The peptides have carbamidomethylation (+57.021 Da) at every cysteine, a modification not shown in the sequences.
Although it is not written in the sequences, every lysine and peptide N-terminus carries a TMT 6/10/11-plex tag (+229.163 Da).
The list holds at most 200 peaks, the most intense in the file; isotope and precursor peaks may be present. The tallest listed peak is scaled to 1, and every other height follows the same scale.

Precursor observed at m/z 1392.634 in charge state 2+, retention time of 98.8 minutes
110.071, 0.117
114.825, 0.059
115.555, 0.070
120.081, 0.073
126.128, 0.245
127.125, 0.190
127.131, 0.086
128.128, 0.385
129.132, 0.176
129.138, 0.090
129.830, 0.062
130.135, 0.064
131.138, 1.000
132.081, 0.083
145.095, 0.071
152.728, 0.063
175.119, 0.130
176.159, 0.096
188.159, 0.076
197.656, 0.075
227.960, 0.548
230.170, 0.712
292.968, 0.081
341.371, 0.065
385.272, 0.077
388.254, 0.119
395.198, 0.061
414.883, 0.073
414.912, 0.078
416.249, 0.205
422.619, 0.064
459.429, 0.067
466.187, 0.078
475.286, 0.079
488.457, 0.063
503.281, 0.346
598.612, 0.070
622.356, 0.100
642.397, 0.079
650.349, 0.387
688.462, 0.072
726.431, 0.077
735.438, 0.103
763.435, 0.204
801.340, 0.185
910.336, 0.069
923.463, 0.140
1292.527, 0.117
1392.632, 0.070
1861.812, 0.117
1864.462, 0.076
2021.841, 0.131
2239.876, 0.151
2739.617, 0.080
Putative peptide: WSFICPEETIFSQESFTCMR (90%)
Chemical formula: C121[13C]4H183N28[15N]O37S3
Bond coverage: 9 of 19
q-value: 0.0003
Protein match: LP10131p (Dmel\CG12009, Q9VZR6)
Protein positions: 118-137
Organism: Drosophila melanogaster
Residues the ladder does not order: P6-I10, F11-E14, S15-T17, C18-M19
Ion assignments:
120.08,immonium F
126.13,tag reporter
127.13,tag reporter
127.13,tag reporter
128.13,tag reporter
129.13,tag reporter
129.14,tag reporter
130.14,tag reporter
131.14,tag reporter
175.12,y1
230.17,whole tag
388.25,a1
416.25,b1
466.19,y3
475.29,a2
503.28,b2
622.36,a3
650.35,b3
735.44,a4
763.44,b4
801.34,y6
923.46,b5
1292.53,y10
1392.63,p 2+
1861.81,y15
2021.84,y16

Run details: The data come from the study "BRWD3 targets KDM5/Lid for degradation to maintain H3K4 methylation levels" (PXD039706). Sample from Drosophila melanogaster. Experimental condition: material: embryos; time: 18-24 h after egg laying; extract: anti-HA immunoprecipitation; mixed conditions: BRWD3-HA IP and Oregon-R control IP, 3 replicates each. Proteins were cut into peptides with trypsin. Fragmentation: HCD; instrument: Orbitrap Fusion.